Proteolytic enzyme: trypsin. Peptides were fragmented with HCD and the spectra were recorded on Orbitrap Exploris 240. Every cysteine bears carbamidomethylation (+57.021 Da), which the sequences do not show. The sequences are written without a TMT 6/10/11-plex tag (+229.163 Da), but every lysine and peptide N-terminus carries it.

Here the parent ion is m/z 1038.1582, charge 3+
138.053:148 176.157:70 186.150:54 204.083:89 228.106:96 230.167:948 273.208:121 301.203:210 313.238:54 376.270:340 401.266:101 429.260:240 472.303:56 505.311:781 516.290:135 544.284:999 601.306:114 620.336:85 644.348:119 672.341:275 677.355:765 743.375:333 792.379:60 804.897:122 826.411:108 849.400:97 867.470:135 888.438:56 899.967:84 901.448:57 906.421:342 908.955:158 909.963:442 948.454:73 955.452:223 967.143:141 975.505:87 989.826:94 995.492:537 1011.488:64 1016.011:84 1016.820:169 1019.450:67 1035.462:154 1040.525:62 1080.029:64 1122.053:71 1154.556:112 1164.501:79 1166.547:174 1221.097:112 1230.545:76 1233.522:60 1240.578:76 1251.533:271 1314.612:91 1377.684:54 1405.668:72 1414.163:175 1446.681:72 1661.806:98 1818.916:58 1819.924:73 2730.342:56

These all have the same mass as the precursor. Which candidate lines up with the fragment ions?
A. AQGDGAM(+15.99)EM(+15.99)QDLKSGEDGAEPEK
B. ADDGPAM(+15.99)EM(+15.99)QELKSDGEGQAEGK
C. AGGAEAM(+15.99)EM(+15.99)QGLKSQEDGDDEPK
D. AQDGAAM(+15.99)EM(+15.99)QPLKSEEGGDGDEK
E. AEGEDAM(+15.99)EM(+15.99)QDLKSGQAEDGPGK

D - AQDGAAM(+15.99)EM(+15.99)QPLKSEEGGDGDEK.

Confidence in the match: 99%
Fragment ions: 230.167 cleaved tag | 273.208 a1 | 301.203 b1 | 376.270 y1 | 401.266 a2 | 429.260 b2 | 505.311 y2 | 516.290 a3 | 544.284 b3 | 601.306 b4 | 620.336 y3 | 644.348 a5 | 672.341 b5 | 677.355 y4 | 743.375 b6 | 792.379 y5 | 804.897 y11(2+) | 826.411 b7-CH4SO | 849.400 y6 | 901.448 y13-NH3(2+) | 906.421 y7 | 909.963 y13(2+) | 955.452 b8-CH4SO | 1016.820 precursor-CH4SO(3+) | 1019.450 b8 | 1035.462 y8 | 1164.501 y9 | 1230.545 b10-CH4SO | 1233.522 y10-H2O | 1251.533 y10 | 1818.916 y13 | 1819.924 y13+i